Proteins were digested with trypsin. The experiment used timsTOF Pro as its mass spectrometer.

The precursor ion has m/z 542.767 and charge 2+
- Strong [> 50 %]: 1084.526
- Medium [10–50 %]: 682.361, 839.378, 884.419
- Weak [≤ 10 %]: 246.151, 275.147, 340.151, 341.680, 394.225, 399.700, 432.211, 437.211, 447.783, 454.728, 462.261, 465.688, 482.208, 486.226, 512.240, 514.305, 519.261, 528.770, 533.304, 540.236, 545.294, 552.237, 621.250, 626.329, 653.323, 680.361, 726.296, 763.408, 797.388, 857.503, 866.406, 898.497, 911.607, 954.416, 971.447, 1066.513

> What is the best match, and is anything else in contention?
LSSDHIADAR - secure

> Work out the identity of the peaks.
{"1084.53": "p", "839.38": "b8", "884.42": "y8", "682.36": "y6", "486.23": "y9++", "971.45": "y9", "540.24": "b5", "432.21": "y4", "545.29": "y5", "797.39": "y7", "246.15": "y2", "512.24": "a5", "954.42": "y9-NH3", "866.41": "y8-H2O", "653.32": "b6", "437.21": "int DHIA", "341.68": "y6++"}